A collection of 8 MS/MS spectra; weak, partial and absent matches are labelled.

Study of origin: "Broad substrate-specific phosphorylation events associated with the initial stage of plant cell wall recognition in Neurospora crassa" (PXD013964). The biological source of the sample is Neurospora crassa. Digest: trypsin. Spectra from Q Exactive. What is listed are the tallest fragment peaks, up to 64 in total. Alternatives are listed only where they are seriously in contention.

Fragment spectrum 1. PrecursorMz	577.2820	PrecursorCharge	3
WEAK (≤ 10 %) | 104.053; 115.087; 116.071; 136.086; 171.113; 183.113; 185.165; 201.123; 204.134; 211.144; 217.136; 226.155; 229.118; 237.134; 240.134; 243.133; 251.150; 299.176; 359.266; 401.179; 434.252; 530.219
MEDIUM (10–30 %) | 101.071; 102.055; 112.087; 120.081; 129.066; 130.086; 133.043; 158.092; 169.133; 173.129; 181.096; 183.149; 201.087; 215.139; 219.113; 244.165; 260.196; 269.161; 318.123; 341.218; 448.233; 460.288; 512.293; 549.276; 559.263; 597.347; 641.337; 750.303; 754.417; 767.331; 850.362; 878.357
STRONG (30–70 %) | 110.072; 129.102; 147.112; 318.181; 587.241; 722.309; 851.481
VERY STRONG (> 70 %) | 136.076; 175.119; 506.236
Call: RDEEGYQPIESLHR selected as M+1
Match confidence: almost certain, 99%
Elemental formula: C73H113N23O26; Intensity explained: 42%; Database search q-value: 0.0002; From protein: non-specific serine/threonine protein kinase (stk-5, Q7SBJ1); Order not fixed by the main ion series: R1-E3, S11-H13
Annotation: 101.071 (Imm-Q), 102.055 (Imm-E), 110.072 (Imm-H), 112.087 (Imm-R-NH3), 136.076 (Imm-Y), 158.092 (y1-NH3), 175.119 (y1), 401.179 (b3), 512.293 (y4), 530.219 (b4), 587.241 (b5), 641.337 (y5), 722.309 (a6), 750.303 (b6), 754.417 (y6), 850.362 (a7), 851.481 (y7), 878.357 (b7)

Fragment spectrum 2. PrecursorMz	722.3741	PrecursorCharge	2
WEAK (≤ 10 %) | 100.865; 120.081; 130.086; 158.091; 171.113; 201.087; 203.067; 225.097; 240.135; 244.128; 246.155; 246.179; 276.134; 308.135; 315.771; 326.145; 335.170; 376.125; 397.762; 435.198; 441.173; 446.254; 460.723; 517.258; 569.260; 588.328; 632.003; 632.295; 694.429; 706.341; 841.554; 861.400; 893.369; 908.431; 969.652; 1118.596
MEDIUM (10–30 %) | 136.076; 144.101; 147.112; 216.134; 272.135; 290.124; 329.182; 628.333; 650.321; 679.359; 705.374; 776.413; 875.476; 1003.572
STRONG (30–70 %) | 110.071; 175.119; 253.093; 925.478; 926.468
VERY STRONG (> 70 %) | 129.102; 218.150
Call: STHDKVTSGALE(me)GK
Match confidence: about even, 50%
Also possible: none of these - about even, 50%
Annotation: 110.071 (Imm-H), 129.102 (y1-H2O), 130.086 (y1-NH3), 147.112 (y1), 308.135 (b3-H2O), 326.145 (b3), 329.182 (y3-H2O), 441.173 (b4), 569.260 (b5), 588.328 (y6), 628.333 (y12 2+), 650.321 (b6-H2O), 776.413 (y8), 875.476 (y9), 1003.572 (y10), 1118.596 (y11)

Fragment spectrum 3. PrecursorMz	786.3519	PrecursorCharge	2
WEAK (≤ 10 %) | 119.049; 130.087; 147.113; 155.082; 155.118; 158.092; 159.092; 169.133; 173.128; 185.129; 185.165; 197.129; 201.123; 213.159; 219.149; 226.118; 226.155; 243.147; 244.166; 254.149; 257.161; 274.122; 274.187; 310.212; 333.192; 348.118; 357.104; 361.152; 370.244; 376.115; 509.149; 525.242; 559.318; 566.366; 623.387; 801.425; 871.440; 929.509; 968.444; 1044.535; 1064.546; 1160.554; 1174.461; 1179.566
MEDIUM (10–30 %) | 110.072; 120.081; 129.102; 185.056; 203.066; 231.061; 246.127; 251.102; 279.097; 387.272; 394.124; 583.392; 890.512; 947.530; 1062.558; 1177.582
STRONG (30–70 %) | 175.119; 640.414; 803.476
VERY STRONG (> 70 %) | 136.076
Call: DDYDDGSYGPVLVR selected as M+1
Match confidence: almost certain, 99%
Elemental formula: C68H99N17O26; Intensity explained: 71%; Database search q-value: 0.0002; From protein: Cytochrome c peroxidase, mitochondrial (ccp-1, Q7SDV9); Order not fixed by the main ion series: P10-V11
Annotation: 136.076 (Imm-Y), 155.082 (int. GP), 158.092 (y1-NH3), 169.133 (int. PV-CO), 175.119 (y1), 185.165 (int. VL-CO), 197.129 (int. PV), 203.066 (a2), 213.159 (int. VL), 231.061 (b2), 251.102 (int. SY), 254.149 (int. GPV), 257.161 (y2-NH3), 274.187 (y2), 279.097 (int. DY), 310.212 (int. PVL), 370.244 (y3-NH3), 376.115 (b3-H2O), 387.272 (y3), 394.124 (b3), 509.149 (b4), 566.366 (y5-NH3), 583.392 (y5), 623.387 (y6-NH3), 640.414 (y6), 803.476 (y7), 890.512 (y8), 947.530 (y9), 1062.558 (y10), 1160.554 (y11-NH3), 1177.582 (y11)

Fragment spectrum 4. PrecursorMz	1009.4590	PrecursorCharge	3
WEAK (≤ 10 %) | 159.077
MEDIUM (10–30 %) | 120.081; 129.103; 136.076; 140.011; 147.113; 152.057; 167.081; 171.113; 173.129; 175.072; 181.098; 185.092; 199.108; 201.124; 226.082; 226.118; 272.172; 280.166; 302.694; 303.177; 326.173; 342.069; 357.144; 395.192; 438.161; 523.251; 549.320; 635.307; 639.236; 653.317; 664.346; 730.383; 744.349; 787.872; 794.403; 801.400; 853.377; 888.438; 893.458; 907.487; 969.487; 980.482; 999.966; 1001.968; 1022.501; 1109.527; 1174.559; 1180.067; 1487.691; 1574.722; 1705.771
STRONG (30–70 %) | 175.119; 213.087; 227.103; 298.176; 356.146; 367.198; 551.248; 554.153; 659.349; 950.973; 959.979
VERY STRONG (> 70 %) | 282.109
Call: LGTDT(ph)PPVRPVSAYS(ph)LTESYAPGAGTTR selected as M+2
Match confidence: less likely, 25%
Also possible: LGTDT(ph)PPVRPVSAYSLT(ph)ESYAPGAGTTR selected as M+2 - less likely, 20%; LGTDT(ph)PPVRPVS(ph)AYSLTESYAPGAGTTR selected as M+2 - less likely, 15%; LGT(ph)DTPPVRPVSAYS(ph)LTESYAPGAGTTR selected as M+2 - less likely, 5%; none of these - less likely, 35%
Annotation for the leading candidate: 136.076 (Imm-Y), 171.113 (b2), 175.119 (y1), 659.349 (y7), 730.383 (y8), 893.458 (y9), 980.482 (y10), 1109.527 (y11)

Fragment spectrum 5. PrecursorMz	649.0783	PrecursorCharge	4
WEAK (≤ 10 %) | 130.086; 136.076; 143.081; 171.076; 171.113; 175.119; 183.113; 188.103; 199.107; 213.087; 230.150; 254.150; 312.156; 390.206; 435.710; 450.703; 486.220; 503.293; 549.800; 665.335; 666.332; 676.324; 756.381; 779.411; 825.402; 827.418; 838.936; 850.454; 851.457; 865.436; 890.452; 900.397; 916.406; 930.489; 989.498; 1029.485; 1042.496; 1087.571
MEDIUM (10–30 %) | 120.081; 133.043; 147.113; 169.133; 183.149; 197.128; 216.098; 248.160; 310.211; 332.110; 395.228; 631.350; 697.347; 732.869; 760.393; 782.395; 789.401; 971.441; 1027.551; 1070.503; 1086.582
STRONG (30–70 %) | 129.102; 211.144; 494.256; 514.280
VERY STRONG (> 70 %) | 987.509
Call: NTTKPDVC(cam)LVASDRPC(cam)AAAAVFTK selected as M+1
Match confidence: highly likely, 90%
Elemental formula: C110H182N32O36S2; Intensity explained: 28%; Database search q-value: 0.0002; From protein: Arginine biosynthesis bifunctional protein ArgJ, mitochondrial (B9K17.150, A7UWD5); Order not fixed by the main ion series: N1-T2, T3-V7, S12-V21
Annotation: 120.081 (Imm-F), 129.102 (y1-H2O), 130.086 (y1-NH3), 133.043 (Imm-C(cam)), 147.113 (y1), 188.103 (a2), 216.098 (b2), 230.150 (y2-H2O), 248.160 (y2), 312.156 (int. PDV), 395.228 (y3), 697.347 (y13 2+), 732.869 (y14 2+), 756.381 (b7), 782.395 (y15 2+), 838.936 (y16 2+), 916.406 (b8), 1029.485 (b9)

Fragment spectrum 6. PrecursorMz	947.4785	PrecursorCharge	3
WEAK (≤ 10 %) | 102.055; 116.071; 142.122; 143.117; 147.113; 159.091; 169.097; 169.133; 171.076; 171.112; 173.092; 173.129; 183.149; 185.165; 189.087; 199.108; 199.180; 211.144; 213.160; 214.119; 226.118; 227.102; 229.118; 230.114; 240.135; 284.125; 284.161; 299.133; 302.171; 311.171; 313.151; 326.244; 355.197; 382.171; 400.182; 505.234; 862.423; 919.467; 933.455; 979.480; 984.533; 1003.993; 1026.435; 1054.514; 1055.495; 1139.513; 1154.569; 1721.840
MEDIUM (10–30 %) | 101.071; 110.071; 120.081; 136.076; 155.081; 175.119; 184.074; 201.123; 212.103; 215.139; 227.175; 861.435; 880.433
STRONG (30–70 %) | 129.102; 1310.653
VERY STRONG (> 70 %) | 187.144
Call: TISTQTVTGIDGPEKPYAVFTFFYR selected as M+2
Match confidence: more likely than not, 75%
Also possible: TISTQ(deam)TVTGIDGPEKPYAVFTFFYR selected as M+1 - less likely, 15%
From protein: DUF7918 domain-containing protein (NCU04761, Q7S692)
Annotation for the leading candidate: 101.071 (Imm-Q), 102.055 (Imm-E), 120.081 (Imm-F), 136.076 (Imm-Y), 143.117 (int. GI-CO), 155.081 (int. GP), 171.076 (int. ST-H2O), 171.112 (int. GI), 173.129 (int. IS-CO), 175.119 (y1), 187.144 (a2), 189.087 (int. ST), 199.108 (int. PE-CO), 201.123 (int. IS), 212.103 (int. TQ-H2O), 215.139 (b2), 227.102 (int. PE), 229.118 (int. ID), 230.114 (int. TQ), 284.125 (int. GPE), 284.161 (b3-H2O), 302.171 (b3), 355.197 (int. PEK), 861.435 (y14 2+), 862.423 (y6-H2O), 880.433 (y6), 984.533 (b10-H2O), 1003.993 (y17 2+), 1054.514 (y18 2+), 1154.569 (y20 2+), 1310.653 (y10), 1721.840 (y14)

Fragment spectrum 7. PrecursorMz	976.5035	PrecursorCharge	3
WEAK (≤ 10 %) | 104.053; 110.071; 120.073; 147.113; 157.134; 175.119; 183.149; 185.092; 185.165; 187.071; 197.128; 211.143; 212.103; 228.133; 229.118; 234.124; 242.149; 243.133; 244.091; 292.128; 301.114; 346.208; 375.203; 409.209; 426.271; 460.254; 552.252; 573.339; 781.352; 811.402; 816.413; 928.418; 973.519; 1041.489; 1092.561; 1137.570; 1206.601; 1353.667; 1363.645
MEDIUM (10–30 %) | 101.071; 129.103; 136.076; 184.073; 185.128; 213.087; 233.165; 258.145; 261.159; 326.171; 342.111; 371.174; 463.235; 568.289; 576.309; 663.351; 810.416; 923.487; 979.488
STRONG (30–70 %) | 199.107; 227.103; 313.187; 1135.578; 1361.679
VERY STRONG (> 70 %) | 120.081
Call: IAQIFDQYLNFIVPEPDLFSLGMQK selected as M+1
Match confidence: highly likely, 95%
Elemental formula: C138H208N30O38S; Intensity explained: 78%; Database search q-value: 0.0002; From protein: SNARE docking complex subunit (NCU04252, Q1K7I9); Order not fixed by the main ion series: I1-A2, D6-Q7, I12-V13, P14-E15, P16-D17, G22-Q24
Annotation: 101.071 (Imm-Q), 104.053 (Imm-M), 120.081 (Imm-F), 129.103 (y1-H2O), 136.076 (Imm-Y), 147.113 (y1), 157.134 (a2), 185.092 (int. PD-CO), 185.128 (b2), 197.128 (int. VP), 199.107 (int. PE-CO), 213.087 (int. PD), 227.103 (int. PE), 228.133 (int. LN), 229.118 (int. DL), 233.165 (int. IF-CO), 242.149 (int. QI), 244.091 (int. DQ), 258.145 (y2-NH3), 261.159 (int. IF), 292.128 (int. QY), 313.187 (b3), 326.171 (int. VPE), 375.203 (int. LNF), 426.271 (b4), 460.254 (int. AQIF), 463.235 (y4), 568.289 (y10 2+), 573.339 (b5), 576.309 (y5), 663.351 (y6), 810.416 (y7), 816.413 (b7), 923.487 (y8), 979.488 (b8), 1092.561 (b9), 1135.578 (y10), 1206.601 (b10), 1353.667 (b11), 1361.679 (y12)

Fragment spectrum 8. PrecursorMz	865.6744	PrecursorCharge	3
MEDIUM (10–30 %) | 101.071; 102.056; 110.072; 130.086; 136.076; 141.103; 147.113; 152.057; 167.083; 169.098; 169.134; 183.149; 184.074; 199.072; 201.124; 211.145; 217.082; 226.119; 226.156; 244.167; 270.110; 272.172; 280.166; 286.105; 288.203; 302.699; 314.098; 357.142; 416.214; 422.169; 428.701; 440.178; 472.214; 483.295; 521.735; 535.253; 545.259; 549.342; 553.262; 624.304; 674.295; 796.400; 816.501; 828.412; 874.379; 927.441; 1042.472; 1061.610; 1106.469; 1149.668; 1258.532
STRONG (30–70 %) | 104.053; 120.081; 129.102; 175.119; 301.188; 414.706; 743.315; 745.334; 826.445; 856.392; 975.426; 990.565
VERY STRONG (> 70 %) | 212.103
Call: READAMS(ph)IADTDMMTEAEEDGPK selected as M+2
Match confidence: almost certain, 99%
Elemental formula: C99H162N27O46PS3; Intensity explained: 40%; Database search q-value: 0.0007; From protein: 60S ribosomal export protein NMD3 (NCU08663, Q7S8P0); Order not fixed by the main ion series: R1-D4, A5-M6, S7-M13, A17-E18
Annotation: 102.056 (Imm-E), 104.053 (Imm-M), 129.102 (y1-H2O), 130.086 (y1-NH3), 147.113 (y1), 226.156 (y2-H2O), 244.167 (y2), 270.110 (int. DGP), 301.188 (y3), 416.214 (y4), 428.701 (b8-H3PO4 2+), 472.214 (b4), 521.735 (b10-H3PO4 2+), 545.259 (y5), 674.295 (b6), 743.315 (b7-H3PO4), 745.334 (y7), 856.392 (b8-H3PO4), 874.379 (y8), 927.441 (b9-H3PO4), 975.426 (y9), 1042.472 (b10-H3PO4), 1106.469 (y10), 1258.532 (b12-H3PO4)